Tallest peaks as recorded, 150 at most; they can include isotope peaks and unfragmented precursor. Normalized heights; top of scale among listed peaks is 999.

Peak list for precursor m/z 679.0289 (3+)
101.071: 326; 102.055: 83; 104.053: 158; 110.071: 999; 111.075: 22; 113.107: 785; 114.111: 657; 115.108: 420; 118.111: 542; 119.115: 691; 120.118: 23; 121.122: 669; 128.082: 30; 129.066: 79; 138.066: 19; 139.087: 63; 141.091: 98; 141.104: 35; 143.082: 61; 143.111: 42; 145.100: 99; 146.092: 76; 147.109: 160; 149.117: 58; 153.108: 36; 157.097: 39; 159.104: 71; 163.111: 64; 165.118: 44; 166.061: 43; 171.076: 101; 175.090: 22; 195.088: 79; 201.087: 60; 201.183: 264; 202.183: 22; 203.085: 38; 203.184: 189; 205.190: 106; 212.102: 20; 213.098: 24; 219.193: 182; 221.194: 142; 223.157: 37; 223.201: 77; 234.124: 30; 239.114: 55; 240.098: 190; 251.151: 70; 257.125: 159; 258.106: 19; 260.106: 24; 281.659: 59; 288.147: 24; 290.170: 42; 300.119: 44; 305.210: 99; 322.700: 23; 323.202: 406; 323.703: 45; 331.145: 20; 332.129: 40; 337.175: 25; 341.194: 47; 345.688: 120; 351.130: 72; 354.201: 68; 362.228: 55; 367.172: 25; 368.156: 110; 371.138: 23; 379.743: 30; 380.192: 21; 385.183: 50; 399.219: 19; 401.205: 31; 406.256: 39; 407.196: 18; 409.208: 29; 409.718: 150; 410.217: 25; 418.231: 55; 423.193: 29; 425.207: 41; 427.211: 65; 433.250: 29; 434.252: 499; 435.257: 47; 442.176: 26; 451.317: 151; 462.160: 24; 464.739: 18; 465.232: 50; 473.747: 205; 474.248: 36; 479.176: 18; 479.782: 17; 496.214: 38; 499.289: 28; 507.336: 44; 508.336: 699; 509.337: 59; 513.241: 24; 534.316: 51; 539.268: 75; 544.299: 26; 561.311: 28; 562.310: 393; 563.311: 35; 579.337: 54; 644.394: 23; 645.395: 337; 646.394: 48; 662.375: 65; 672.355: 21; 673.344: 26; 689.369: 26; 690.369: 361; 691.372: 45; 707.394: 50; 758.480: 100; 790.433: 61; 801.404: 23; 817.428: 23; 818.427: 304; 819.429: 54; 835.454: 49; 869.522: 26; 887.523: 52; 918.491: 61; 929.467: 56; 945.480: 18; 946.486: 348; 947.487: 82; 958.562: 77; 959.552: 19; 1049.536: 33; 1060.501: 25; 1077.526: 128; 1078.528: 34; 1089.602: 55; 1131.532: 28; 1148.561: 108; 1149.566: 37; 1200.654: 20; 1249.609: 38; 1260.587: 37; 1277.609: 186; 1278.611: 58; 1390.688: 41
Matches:
#1 [iTRAQ8plex]-EQQQQMAELHGK[iTRAQ8plex] | 0.99
Elemental formula: C72[13C]14H143N25[15N]2O27S
Theoretical neutral mass: 2034.0778 Da
Error: -6.3 ppm
Intensity explained: 71%
Bonds covered: 11 of 11
Order not fixed by the main ion series: none
Peak labels: {"110.071": "immonium H", "113.107": "reporter ion", "508.336": "y2", "119.115": "reporter ion", "121.122": "reporter ion", "114.111": "reporter ion", "118.111": "reporter ion", "434.252": "b1", "115.108": "reporter ion", "323.202": "y3++", "562.310": "b2", "690.369": "b3", "946.486": "b5", "645.395": "y3", "101.071": "immonium Q", "818.427": "b4", "1277.609": "b8", "257.125": "int QQ", "104.053": "immonium M", "451.317": "y1", "1077.526": "b6", "1148.561": "b7", "758.480": "y4", "305.210": "intact tag", "102.055": "immonium E", "947.487": "b5 isotope", "195.088": "int HG", "958.562": "y6", "251.151": "int LH", "662.375": "a3", "918.491": "a5", "790.433": "a4", "201.087": "int AE", "509.337": "y2 isotope", "1278.611": "b8 isotope", "929.467": "b5-NH3", "1089.602": "y7", "819.429": "b4 isotope", "887.523": "y5", "534.316": "a2", "385.183": "int QQQ", "646.394": "y3 isotope", "435.257": "b1 isotope", "691.372": "b3 isotope", "323.703": "y3++ isotope", "1390.688": "b9", "332.129": "int MAE", "406.256": "a1", "203.085": "int MA", "1249.609": "a8", "1149.566": "b7 isotope", "223.157": "int LH-CO", "1260.587": "b8-NH3", "563.311": "b2 isotope", "1078.528": "b6 isotope", "1049.536": "a6", "379.743": "y4++", "1131.532": "b7-NH3", "544.299": "b2-H2O", "673.344": "b3-NH3", "1060.501": "b6-NH3", "260.106": "int QM", "513.241": "int QQQQ", "120.118": "reporter ion", "111.075": "immonium H isotope", "175.090": "int MA-CO", "672.355": "b3-H2O", "380.192": "int ELH", "331.145": "int QMA", "479.782": "y6++"}

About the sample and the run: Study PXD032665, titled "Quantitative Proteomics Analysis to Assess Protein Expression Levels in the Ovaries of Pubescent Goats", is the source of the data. Sampled organism(s): Capra hircus. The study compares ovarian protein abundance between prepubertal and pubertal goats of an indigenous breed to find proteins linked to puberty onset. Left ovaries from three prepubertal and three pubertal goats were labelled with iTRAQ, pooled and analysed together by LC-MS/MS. Experimental condition: strain: Anhui white goat; material: ovary; itraq mix: prepubertal and pubertal ovaries. Proteins were cut into peptides with trypsin. The measurements were made on Q Exactive HF.